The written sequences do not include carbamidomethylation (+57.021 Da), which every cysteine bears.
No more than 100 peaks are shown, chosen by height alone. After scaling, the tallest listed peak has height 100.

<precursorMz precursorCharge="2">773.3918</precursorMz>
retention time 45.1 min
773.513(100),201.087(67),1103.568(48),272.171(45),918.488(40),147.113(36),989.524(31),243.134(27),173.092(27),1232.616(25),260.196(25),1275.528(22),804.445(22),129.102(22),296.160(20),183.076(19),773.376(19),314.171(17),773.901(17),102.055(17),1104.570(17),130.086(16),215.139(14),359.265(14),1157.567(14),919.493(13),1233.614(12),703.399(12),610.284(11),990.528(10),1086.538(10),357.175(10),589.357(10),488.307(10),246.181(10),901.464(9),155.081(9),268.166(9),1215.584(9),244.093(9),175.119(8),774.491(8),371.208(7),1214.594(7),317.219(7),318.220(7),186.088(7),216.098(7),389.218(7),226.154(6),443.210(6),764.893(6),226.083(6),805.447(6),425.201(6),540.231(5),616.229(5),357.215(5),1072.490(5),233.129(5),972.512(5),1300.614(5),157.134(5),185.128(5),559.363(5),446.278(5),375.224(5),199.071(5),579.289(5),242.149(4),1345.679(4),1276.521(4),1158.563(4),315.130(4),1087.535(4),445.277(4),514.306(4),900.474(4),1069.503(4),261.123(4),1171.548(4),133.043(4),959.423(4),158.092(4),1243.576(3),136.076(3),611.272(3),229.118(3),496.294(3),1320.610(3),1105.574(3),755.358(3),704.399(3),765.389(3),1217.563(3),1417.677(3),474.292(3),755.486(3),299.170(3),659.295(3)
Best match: EALENANTNTEVLK
Certainty: firm
Mods: none
Intensity explained: 62%
Cleavages seen: 12 of 13
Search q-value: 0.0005
Order not shown by the fragments: E1-A2
Peak annotations:
147.113 y1
260.196 y2
359.265 y3
488.307 y4
589.357 y5
703.399 y6
804.445 y7
918.488 y8
989.524 y9
1103.568 y10
1232.616 y11
201.087 b2
314.171 b3
443.210 b4
129.102 y1-18
130.086 y1-17
900.474 y8-18
901.464 y8-17
1086.538 y10-17
1214.594 y11-18
1215.584 y11-17
183.076 b2-18
296.160 b3-18
425.201 b4-18
540.231 b5-17
610.284 b6-18
611.272 b6-17
102.055 a1
173.092 a2
157.134 internal AL-28
158.092 internal NA-28
185.128 internal AL
186.088 internal NA
215.139 internal LE-28
216.098 internal NT
226.083 internal EN-18
229.118 internal EV
243.134 internal LE
244.093 internal EN
315.130 internal ENA
357.175 internal LEN
704.399 y6 isotope
805.447 y7 isotope
919.493 y8 isotope
990.528 y9 isotope
1087.535 y10-17 isotope
1104.570 y10 isotope
1105.574 y10 2nd isotope
1233.614 y11 isotope

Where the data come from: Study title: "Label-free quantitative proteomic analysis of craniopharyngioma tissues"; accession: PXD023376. This sample is of Homo sapiens origin. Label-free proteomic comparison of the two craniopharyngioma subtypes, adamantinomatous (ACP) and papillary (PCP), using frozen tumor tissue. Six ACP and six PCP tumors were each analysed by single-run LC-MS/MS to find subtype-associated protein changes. Frozen tumor tissue digested with trypsin; label-free nanoLC-MS/MS on Ultimate 3000 RSLC with EASY-Spray C18 50 cm column coupled to Q Exactive Plus, data-dependent top-15 HCD acquisition. Sample details: material: tumor tissue; clinical group: adamantinomatous craniopharyngioma. Protein digestion was performed with trypsin. Acquisition details: instrument Q Exactive Plus, fragmentation HCD.